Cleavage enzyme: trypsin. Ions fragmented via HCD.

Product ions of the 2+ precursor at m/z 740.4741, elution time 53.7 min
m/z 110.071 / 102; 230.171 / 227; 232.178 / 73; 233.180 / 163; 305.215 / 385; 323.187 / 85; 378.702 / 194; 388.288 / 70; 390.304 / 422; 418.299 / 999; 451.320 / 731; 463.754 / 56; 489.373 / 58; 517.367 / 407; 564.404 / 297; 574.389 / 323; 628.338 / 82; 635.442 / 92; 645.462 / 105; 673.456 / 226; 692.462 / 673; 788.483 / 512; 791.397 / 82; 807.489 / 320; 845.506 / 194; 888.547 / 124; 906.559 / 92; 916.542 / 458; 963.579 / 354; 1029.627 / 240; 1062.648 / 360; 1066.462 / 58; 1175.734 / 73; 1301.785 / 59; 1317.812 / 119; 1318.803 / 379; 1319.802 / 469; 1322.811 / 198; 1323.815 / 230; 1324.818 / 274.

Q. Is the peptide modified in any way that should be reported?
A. Yes. Modification(s): a TMTpro tag on the N-terminus and a TMTpro tag on K9.

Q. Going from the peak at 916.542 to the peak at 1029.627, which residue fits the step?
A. The gap is 113.085, which matches leucine or isoleucine (L/I), residue mass 113.084.

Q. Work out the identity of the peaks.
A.
y1: 451.320
y2: 564.404
y3: 635.442
y4: 692.462
y5: 807.489
y6: 906.559
y7: 963.579
y8: 1062.648
b1: 418.299
b2: 517.367
b3: 574.389
b4: 673.456
b5: 788.483
b6: 845.506
b7: 916.542
b8: 1029.627
y6-H2O: 888.547
a1: 390.304
a2: 489.373
a4: 645.462
tag ion: 305.215

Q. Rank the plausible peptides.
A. (+304.21)-IVGVDGAIK(+304.21)
Est. probability: 0.99
Lower-ranked matches: none close

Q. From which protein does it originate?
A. E3 ubiquitin-protein ligase HECTD1 (HECTD1, Q9ULT8), residues 92 to 100.

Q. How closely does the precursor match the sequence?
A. Taking 740.4732 as the calculated m/z, the error equals +1.3 ppm.